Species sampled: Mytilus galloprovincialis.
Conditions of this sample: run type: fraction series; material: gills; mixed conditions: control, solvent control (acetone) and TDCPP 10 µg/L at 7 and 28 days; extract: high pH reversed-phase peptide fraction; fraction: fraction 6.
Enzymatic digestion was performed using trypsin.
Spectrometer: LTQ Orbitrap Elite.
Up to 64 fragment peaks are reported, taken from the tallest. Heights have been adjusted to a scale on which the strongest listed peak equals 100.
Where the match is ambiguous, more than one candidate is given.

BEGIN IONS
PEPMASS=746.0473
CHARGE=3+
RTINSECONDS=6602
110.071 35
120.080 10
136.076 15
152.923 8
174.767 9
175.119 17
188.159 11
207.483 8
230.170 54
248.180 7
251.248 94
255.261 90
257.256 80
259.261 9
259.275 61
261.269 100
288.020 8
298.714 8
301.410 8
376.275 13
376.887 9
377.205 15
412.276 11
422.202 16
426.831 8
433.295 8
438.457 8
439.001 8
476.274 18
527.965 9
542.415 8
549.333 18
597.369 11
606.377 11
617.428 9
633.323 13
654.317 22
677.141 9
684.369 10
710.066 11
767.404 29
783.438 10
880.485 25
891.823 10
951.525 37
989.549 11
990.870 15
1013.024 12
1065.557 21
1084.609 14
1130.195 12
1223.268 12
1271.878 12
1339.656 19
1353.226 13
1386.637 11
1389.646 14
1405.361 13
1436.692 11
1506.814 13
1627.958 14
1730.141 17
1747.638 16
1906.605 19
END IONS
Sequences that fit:
* [TMT6plex]-M[Oxidation]VHAVDGSENALLSQYTR (very strong)
Calculated mass: 2235.1157 Da | Error: +2.0 ppm | Intensity explained: 28%
Peak identities:
* 175.119 = y1
* 654.317 = y5
* 767.404 = y6
* 880.485 = y7
* 951.525 = y8
* 1065.557 = y9
* 377.205 = b1
* 476.274 = b2
* 684.369 = b4
* 783.438 = b5
* 422.202 = y3-NH3
* 412.276 = b2-CH4SO
* 549.333 = b3-CH4SO
* 110.071 = imm H
* 136.076 = imm Y
* 230.170 = intact tag